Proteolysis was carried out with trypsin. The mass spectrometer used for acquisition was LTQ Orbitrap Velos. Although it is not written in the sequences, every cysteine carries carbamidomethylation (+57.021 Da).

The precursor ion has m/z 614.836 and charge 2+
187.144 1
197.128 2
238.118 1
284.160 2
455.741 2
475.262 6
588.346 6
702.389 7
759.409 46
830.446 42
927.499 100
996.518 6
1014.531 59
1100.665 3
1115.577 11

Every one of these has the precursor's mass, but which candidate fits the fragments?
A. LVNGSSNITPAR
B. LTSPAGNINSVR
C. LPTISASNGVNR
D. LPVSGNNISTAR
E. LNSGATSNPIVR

B - LTSPAGNINSVR.

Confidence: 0.99
Fragment ions: 927.499 y9; 1014.531 y10; 759.409 y7; 830.446 y8; 1115.577 y11; 702.389 y6; 996.518 y10-H2O; 475.262 y4; 588.346 y5; 197.128 b2-H2O; 284.160 b3-H2O; 455.741 y9-NH3²⁺; 187.144 a2